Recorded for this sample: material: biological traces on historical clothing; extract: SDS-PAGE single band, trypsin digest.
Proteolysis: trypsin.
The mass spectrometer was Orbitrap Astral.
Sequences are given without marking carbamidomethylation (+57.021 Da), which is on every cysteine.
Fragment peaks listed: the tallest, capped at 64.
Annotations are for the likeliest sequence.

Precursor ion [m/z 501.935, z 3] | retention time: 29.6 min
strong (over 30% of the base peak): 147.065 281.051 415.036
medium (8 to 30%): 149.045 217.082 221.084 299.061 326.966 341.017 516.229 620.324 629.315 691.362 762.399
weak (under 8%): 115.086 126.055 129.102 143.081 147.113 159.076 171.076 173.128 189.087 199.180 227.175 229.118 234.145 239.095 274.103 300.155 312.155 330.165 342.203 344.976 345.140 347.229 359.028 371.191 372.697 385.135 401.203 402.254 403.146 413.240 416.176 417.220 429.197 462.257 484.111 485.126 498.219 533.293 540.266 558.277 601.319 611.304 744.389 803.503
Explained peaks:
mz,ion
620.32,y6+
762.40,y8+
691.36,y7+
217.08,b2+
629.32,b6+
234.15,y2+
189.09,a2+
300.16,IDA internal
462.26,y4+
330.17,b3+
274.10,SAD internal
347.23,y3+
533.29,y5+
342.20,LID internal
413.24,LIDA internal
345.14,ASAD internal
540.27,b5-H2O+
611.30,b6-H2O+
129.10,y1-H2O+
147.11,y1+
744.39,y8-H2O+
601.32,a6+
372.70,y8-H2O++
558.28,b5+
312.16,b3-H2O+
371.19,DAIA internal
Rank 1: SELIDAIAASADISK
Estimated confidence: 0.99
Modified residues: none
Calculated mass: 1502.7828 Da
Intensity explained: 29%
Backbone bonds with an ion: 12 of 14